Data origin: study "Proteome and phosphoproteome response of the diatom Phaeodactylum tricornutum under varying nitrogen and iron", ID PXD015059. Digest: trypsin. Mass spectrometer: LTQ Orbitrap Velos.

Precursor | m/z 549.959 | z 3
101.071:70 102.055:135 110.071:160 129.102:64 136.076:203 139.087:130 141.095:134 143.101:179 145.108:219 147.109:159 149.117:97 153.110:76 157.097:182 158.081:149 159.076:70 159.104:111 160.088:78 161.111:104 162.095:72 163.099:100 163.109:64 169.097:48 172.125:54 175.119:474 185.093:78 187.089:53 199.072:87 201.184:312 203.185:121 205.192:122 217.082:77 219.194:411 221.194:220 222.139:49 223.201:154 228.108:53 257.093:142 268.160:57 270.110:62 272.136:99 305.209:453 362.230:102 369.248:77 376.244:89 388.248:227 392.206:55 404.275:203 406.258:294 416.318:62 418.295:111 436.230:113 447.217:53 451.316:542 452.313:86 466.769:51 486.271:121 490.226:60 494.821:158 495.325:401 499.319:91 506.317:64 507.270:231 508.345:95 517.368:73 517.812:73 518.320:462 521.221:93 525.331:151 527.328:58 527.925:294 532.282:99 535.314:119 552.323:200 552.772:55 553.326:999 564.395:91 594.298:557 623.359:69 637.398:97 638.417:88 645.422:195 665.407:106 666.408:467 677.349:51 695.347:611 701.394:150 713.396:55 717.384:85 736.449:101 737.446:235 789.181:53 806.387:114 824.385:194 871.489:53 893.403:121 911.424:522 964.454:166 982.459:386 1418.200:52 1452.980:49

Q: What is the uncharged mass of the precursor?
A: Neutral mass: 1646.855 Da; formula: (m/z − 1.00728) × 3.

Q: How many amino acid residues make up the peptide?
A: 12 residues in total.

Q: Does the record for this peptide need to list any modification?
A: Yes, list an iTRAQ 8-plex tag on the N-terminus.

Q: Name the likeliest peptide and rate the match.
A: [+304.2054]-TFIASETSAFNR (very strong)

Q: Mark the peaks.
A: 102.06 immonium E, 175.12 y1, 272.14 y2-17, 406.26 b1, 436.23 y3, 447.22 y8-18^2, 507.27 y4, 525.33 a2, 535.31 b2-18, 553.33 b2, 594.30 y5, 638.42 a3, 666.41 b3, 677.35 y6-18, 695.35 y6, 737.45 b4, 806.39 y7-18, 824.39 y7, 893.40 y8-18, 911.42 y8, 964.45 y9-18, 982.46 y9

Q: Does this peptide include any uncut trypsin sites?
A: Missed cleavages: none.

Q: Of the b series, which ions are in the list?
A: b1, b2, b3 and b4.

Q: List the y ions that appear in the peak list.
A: y1, y3, y4, y5, y6, y7, y8 and y9.